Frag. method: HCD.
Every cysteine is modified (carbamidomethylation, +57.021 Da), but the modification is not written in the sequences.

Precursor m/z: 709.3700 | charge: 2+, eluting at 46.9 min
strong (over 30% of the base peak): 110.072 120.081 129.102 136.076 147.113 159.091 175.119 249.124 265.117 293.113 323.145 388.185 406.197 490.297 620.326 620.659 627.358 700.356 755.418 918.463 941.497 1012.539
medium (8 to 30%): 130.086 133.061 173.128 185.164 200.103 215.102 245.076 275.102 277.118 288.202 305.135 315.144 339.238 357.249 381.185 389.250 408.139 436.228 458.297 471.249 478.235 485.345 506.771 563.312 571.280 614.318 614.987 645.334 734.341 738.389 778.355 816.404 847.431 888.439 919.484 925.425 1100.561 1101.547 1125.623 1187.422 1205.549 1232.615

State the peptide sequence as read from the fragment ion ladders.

The precursor m/z of 709.3700 at charge 2+ translates to a neutral mass of 1416.725 Da.

y ions: C-terminus first, starting mass water plus a proton (19.018):
y1 175.119: +156.101 = R
y2 288.202: +113.083 = L/I
y3 389.250: +101.048 = T
y4 490.297: +101.047 = T
y5 627.358: +137.061 = H
y6 755.418: +128.060 = Q
y7 941.497: +186.079 = W
y8 1012.539: +71.042 = A
y9 1125.623: +113.084 = L/I
From the final y ion to the full peptide (MH+): 292.11 = tentatively E + Y, order unknown

The b ions, taken from the N-terminus, build up from a proton (1.007):
b2 293.113: +292.106 = tentatively E + Y, order unknown
b3 406.197: +113.084 = L/I

Partial sequence: [292.106]LAWQHTTLR. Leu and Ile weigh the same, so both are written L.

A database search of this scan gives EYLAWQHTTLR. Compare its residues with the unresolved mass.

292.106 Da is EY, whose residues add up to 292.106.
Calculated mass 1416.715 Da; observed 1416.725 Da.

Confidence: fairly confident
Fragment assignments:
| m/z | ion |
|---|---|
| 110.072 | Imm-H |
| 136.076 | Imm-Y |
| 159.091 | Imm-W |
| 175.119 | y1 |
| 265.117 | a2 |
| 275.102 | b2-H2O |
| 288.202 | y2 |
| 293.113 | b2 |
| 315.144 | int. WQ |
| 388.185 | b3-H2O |
| 389.250 | y3 |
| 406.197 | b3 |
| 471.249 | y7++ |
| 490.297 | y4 |
| 506.771 | y8++ |
| 563.312 | y9++ |
| 627.358 | y5 |
| 700.356 | precursor-H2O++ |
| 738.389 | y6-NH3 |
| 755.418 | y6 |
| 941.497 | y7 |
| 1012.539 | y8 |
| 1125.623 | y9 |